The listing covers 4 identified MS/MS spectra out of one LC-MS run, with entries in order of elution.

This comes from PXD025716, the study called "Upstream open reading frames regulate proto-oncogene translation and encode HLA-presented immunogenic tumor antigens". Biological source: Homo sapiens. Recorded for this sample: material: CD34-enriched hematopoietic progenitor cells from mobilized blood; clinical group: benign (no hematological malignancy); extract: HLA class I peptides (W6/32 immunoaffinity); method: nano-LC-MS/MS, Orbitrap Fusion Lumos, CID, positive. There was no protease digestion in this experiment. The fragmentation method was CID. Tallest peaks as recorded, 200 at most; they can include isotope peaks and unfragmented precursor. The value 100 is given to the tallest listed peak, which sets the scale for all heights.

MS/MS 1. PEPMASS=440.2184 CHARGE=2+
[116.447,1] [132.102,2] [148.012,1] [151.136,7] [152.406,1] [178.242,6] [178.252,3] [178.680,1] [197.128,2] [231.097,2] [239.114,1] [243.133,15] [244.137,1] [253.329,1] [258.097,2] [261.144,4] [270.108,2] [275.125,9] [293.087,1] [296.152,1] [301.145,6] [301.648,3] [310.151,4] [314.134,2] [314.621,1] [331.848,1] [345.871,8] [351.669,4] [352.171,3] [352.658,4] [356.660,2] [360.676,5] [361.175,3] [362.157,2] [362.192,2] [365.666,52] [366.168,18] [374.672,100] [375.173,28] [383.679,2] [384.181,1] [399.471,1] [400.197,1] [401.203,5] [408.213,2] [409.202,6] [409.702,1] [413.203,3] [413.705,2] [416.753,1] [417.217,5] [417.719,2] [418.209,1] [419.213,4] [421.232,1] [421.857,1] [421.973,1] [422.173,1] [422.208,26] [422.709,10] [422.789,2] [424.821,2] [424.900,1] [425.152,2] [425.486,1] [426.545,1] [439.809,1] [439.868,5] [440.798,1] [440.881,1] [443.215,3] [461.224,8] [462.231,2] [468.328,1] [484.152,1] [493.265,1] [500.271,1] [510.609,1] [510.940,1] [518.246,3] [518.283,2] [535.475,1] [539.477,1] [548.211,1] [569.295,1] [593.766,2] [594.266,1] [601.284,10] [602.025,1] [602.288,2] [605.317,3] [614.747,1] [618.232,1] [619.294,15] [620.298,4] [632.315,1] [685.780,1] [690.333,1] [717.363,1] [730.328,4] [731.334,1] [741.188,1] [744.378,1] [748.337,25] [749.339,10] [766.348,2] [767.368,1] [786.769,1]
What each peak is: {"132.102": "y1 +L", "261.144": "y2 +E", "362.192": "y3 +T", "419.213": "y4 +G", "518.283": "y5 +V", "605.317": "y6 +S", "275.125": "b2 +HH", "362.157": "b3 +S", "461.224": "b4 +V", "518.246": "b5 +G", "619.294": "b6 +T", "310.151": "b6(2+)", "748.337": "b7 +E", "374.672": "b7(2+)", "243.133": "y2-18", "401.203": "y4-18", "500.271": "y5-18", "443.215": "b4-18", "601.284": "b6-18", "301.145": "b6-18(2+)", "730.328": "b7-18", "365.666": "b7-18(2+)", "231.097": "internal-TE", "244.137": "y2-18+i", "301.648": "b6-18(2+)+i", "366.168": "b7-18(2+)+i", "375.173": "b7(2+)+i", "462.231": "b4+i", "602.288": "b6-18+i", "620.298": "b6+i", "731.334": "b7-18+i", "749.339": "b7+i"}
Match: HHSVGTEL - 0.99
Error: -2.7 ppm
Explained intensity: 66%
Organism: Homo sapiens

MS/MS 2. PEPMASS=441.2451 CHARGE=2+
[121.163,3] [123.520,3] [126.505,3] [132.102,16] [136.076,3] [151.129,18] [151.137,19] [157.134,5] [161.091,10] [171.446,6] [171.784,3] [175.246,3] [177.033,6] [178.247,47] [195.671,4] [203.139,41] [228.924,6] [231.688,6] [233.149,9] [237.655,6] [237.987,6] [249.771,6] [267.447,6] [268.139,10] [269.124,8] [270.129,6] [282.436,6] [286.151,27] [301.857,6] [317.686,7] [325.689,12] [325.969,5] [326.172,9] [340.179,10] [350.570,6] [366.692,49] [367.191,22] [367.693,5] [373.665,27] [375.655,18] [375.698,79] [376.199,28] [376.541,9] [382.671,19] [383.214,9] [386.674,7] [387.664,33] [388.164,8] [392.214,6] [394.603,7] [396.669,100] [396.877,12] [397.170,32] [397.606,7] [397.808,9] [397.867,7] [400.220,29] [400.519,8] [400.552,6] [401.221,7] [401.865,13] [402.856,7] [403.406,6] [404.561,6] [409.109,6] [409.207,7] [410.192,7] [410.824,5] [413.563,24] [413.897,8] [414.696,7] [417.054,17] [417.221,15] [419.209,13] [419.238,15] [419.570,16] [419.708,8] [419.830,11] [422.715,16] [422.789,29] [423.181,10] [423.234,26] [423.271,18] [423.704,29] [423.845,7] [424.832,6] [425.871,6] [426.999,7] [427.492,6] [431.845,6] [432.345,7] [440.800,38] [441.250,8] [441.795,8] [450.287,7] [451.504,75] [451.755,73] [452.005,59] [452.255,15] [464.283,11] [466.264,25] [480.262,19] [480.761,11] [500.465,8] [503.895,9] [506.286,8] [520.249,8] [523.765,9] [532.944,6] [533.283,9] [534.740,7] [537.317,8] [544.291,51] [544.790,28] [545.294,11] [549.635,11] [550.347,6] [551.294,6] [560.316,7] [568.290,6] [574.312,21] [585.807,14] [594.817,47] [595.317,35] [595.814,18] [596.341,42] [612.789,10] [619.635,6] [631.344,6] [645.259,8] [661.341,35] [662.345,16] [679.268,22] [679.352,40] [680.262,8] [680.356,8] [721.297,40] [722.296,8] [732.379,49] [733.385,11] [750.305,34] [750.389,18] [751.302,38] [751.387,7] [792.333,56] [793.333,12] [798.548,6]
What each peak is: {"132.102": "y1 +L", "203.139": "y2 +A", "596.341": "y6", "286.151": "b2 +ER", "551.294": "b5 +PPA", "679.352": "b6 +Q", "340.179": "b6(2+)", "750.389": "b7 +A", "375.698": "b7(2+)", "268.139": "b2-18", "269.124": "b2-17", "533.283": "b5-18", "661.341": "b6-18", "732.379": "b7-18", "366.692": "b7-18(2+)", "367.191": "b7-18(2+)+i", "367.693": "b7-18(2+)+2i", "376.199": "b7(2+)+i", "662.345": "b6-18+i", "680.356": "b6+i", "733.385": "b7-18+i", "751.387": "b7+i"}
Match: ERPPAQAL - 0.98
Error: -1.2 ppm
Explained intensity: 22%
Organism: Homo sapiens

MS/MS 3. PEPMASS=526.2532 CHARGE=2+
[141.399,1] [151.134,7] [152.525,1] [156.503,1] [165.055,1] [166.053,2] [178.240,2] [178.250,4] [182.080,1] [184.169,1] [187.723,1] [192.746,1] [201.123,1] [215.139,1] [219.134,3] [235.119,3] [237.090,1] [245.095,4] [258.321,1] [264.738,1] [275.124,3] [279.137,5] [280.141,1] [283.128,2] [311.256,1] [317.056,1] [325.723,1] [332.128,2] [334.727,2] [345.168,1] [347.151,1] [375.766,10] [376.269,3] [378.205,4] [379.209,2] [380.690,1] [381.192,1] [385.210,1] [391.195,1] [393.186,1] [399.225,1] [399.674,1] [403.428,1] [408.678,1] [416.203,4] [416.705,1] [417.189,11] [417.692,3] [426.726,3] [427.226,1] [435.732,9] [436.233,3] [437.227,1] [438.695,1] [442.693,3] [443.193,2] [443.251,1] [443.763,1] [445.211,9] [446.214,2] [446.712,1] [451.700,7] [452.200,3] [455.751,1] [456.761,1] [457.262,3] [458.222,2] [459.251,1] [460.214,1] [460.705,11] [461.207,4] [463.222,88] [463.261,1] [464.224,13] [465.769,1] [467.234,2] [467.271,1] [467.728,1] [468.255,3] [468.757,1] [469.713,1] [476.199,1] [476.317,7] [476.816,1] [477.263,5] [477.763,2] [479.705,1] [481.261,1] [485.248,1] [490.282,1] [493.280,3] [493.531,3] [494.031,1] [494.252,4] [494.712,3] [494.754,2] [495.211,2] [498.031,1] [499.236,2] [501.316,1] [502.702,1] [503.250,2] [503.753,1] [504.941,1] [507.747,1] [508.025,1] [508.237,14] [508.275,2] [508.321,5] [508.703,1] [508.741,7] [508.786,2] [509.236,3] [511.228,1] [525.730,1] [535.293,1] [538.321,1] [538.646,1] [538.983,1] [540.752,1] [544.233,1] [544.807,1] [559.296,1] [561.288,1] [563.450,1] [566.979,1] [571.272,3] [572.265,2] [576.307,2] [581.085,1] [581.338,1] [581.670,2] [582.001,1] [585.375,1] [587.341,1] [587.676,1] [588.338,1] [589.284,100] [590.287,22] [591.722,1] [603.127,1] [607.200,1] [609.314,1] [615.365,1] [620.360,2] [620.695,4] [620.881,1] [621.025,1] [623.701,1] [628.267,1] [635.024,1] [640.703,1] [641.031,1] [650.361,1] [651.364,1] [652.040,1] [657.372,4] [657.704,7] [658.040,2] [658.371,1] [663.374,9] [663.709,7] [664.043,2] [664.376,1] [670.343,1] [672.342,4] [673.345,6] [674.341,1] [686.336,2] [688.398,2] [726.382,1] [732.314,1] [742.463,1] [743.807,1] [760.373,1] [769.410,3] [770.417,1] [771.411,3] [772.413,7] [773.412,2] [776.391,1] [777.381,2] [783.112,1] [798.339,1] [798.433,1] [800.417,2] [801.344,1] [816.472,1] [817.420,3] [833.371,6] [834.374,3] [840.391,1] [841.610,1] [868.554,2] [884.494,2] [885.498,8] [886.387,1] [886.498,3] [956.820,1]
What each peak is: {"219.134": "y2 +SL", "463.222": "y4 +PM[Oxidation]", "576.307": "y5 +I", "777.381": "y7 +SN", "275.124": "b2 +HH", "476.199": "b4 +SN", "589.284": "b5 +I", "686.336": "b6 +P", "833.371": "b7 +M[Oxidation]", "417.189": "b7(2+)", "460.705": "b8(2+) +S", "201.123": "y2-18", "399.225": "y4-64", "445.211": "y4-18", "672.342": "y6-18", "571.272": "b5-18", "408.678": "b7-17(2+)", "451.700": "b8-18(2+)", "561.288": "a5", "494.252": "precursor-64(2+)", "245.095": "internal-PM[Oxidation]", "332.128": "internal-PM[Oxidation]S", "417.692": "b7(2+)+i", "446.214": "y4-18+i", "452.200": "b8-18(2+)+i", "461.207": "b8(2+)+i", "464.224": "y4+i", "494.754": "precursor-64(2+)+i", "590.287": "b5+i", "834.374": "b7+i"}
Match: HHSNIPM[Oxidation]SL - 0.99
Error: +0.2 ppm
Explained intensity: 49%
Organism: Homo sapiens

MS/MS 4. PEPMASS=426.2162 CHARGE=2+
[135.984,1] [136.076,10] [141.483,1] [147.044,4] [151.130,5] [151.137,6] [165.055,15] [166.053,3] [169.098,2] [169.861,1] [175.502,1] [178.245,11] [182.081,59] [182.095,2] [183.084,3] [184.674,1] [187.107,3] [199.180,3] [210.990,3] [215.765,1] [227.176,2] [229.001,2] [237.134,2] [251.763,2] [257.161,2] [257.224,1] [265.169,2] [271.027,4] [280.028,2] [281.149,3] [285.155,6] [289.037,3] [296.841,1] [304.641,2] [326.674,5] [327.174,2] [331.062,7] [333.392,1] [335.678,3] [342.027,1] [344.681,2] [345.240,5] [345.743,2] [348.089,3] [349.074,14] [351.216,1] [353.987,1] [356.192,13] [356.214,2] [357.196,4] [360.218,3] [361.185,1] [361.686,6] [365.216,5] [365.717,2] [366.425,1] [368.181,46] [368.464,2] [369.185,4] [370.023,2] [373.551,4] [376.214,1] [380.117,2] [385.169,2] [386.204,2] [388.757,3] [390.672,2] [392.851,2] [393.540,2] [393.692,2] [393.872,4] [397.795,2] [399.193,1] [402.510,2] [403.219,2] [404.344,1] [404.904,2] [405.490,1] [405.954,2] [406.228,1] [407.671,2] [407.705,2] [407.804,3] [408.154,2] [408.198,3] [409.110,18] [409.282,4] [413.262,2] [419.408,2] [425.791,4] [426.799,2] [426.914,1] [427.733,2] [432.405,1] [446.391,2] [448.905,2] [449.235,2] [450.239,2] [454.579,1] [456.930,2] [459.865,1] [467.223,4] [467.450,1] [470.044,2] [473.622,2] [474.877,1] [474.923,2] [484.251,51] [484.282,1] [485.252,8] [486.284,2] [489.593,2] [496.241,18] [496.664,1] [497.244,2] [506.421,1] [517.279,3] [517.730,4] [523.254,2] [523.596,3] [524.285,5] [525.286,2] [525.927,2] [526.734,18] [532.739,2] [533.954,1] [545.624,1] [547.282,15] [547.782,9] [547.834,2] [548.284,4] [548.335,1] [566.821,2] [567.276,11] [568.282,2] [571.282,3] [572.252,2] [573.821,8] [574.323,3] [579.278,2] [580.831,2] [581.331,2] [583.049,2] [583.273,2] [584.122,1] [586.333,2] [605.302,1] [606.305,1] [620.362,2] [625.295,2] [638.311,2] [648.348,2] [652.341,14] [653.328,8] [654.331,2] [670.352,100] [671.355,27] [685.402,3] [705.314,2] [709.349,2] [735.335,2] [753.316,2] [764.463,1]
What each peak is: {"182.081": "y1 +Y", "281.149": "y2 +V", "368.181": "y3 +S", "496.241": "y4 +Q", "567.276": "y5 +A", "638.311": "y6 +A", "709.349": "y7 +A", "285.155": "b4", "356.192": "b5 +A", "484.251": "b6 +Q", "571.282": "b7 +S", "670.352": "b8 +V", "467.223": "b6-17", "652.341": "b8-18", "653.328": "b8-17", "257.161": "a4", "169.098": "internal-SV-18", "187.107": "internal-SV", "386.204": "internal-AQSV", "136.076": "Y immonium", "183.084": "y1+i", "357.196": "b5+i", "369.185": "y3+i", "485.252": "b6+i", "497.244": "y4+i", "568.282": "y5+i", "654.331": "b8-17+i", "671.355": "b8+i"}
Match: AAAAAQSVY - 0.99
Error: -0.7 ppm
Explained intensity: 52%
Organism: Homo sapiens